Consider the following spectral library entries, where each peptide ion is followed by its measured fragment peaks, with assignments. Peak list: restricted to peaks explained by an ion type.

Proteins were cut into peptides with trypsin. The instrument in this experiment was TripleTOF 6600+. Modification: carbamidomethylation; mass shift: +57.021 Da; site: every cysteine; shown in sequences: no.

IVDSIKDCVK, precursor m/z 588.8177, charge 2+
- 147.112[17] [y1]
- 185.164[69] [a2]
- 213.160[27] [b2]
- 328.190[18] [b3]
- 415.216[13] [b4]
- 425.229[12] [y7++]
- 482.742[43] [y8++]
- 521.237[25] [y4]
- 532.277[38] [y9++]
- 649.335[33] [y5]
- 762.418[22] [y6]
- 771.416[18] [b7]
- 849.454[30] [y7]
- 964.476[140] [y8]
- 1030.521[31] [b9]
- 1063.549[24] [y9]
- 1176.629[999] [parent]
Match confidence: confident

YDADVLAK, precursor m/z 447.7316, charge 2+
- 136.075[750] [Y immonium]
- 147.114[66] [y1]
- 201.122[44] [y2-NH3]
- 218.152[104] [y2]
- 251.103[225] [a2]
- 279.098[417] [b2]
- 286.138[28] [int ADV]
- 399.221[33] [int ADVL]
- 430.302[100] [y4]
- 438.724[53] [parent-H2O++]
- 439.224[82] [parent-NH3++]
- 465.163[39] [b4]
- 545.327[179] [y5]
- 616.367[999] [y6]
- 713.384[51] [y7-H2O]
- 731.394[748] [y7]
- 894.456[699] [parent]
Match confidence: confident

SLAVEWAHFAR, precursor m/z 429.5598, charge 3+
- 143.119[125] [int AV-CO]
- 159.092[29] [W immonium]
- 171.113[95] [int AV]
- 173.130[872] [a2]
- 175.119[17] [y1]
- 185.129[14] [int LA]
- 201.126[314] [b2]
- 229.119[18] [int VE]
- 246.159[17] [y2]
- 265.648[11] [y4++]
- 272.164[77] [b3]
- 300.157[59] [int AVE]
- 301.169[16] [y5++]
- 393.228[56] [y3]
- 415.200[14] [int VEW]
- 486.236[29] [int AVEW]
- 530.286[112] [y4]
- 601.322[114] [y5]
- 787.407[272] [y6]
- 898.437[92] [y7-H2O]
- 916.451[391] [y7]
- 1015.517[211] [y8]
- 1068.537[11] [y9-H2O]
- 1086.554[999] [y9]
- 1199.641[40] [y10]
- 1286.682[12] [parent]
Match confidence: confident

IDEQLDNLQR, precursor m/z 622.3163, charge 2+
- 201.126[249] [a2]
- 229.117[187] [b2]
- 258.109[187] [int EQ]
- 358.159[187] [b3]
- 416.258[187] [y3]
- 486.223[498] [b4]
- 499.754[124] [y8-NH3++]
- 508.262[124] [y8++]
- 627.331[124] [y5-H2O]
- 645.337[999] [y5]
- 741.380[124] [y6-NH3]
- 758.411[551] [y6]
- 869.449[311] [y7-NH3]
- 886.460[249] [y7]
- 1015.516[623] [y8]
- 1130.538[440] [y9]
Match confidence: confident